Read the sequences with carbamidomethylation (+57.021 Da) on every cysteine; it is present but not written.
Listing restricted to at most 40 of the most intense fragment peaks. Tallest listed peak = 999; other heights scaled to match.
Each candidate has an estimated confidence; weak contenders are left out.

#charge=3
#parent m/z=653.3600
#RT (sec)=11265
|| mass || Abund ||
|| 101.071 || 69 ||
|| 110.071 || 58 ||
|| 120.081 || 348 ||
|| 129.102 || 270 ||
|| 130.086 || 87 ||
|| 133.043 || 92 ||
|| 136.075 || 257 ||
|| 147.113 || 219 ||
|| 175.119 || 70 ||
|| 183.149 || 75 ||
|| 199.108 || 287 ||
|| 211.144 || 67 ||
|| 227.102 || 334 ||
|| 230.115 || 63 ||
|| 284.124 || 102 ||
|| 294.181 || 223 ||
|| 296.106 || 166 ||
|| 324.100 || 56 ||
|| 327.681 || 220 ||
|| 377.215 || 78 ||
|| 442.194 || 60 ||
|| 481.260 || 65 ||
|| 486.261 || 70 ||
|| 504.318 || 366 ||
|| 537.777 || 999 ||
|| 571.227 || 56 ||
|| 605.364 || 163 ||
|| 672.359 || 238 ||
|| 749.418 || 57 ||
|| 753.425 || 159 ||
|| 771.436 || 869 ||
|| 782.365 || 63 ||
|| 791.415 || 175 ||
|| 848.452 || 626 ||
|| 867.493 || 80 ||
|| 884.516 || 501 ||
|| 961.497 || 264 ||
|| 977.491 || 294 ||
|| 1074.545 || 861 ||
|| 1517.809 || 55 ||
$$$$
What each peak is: y1 +K (147.113) | y2 +F (294.181) | y4 +PL (504.318) | y5 +T (605.364) | y8 +GGE (848.452) | y9 +E (977.491) | y10 +P (1074.545) | y10++ (537.777) | b4 (486.261) | b6 +VS (672.359) | b7 +V (771.436) | b8 +L (884.516) | y1-H2O (129.102) | y1-NH3 (130.086) | b2-H2O++ (120.081) | b6-H2O++ (327.681) | b7-H2O (753.425) | b7-H2O++ (377.215) | b8-NH3 (867.493) | LP-CO internal (183.149) | TP internal (199.108) | LP internal (211.144) | PE internal (227.102) | QT internal (230.115) | PEG internal (284.124) | imm. Q (101.071)
Peptide: KQTQVSVLPEGGETPLFK
Match probability: 0.99
Close rivals: -
Modified residues: none; Error: +3.1 ppm; Precursor neutral mass: 1957.058 Da; Order not shown by the fragments: K1-Q4, V5-S6, G11-E13, P15-L16

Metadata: The origin of the sample is Homo sapiens. The sample: fraction: 07. Fragmentation mode: HCD.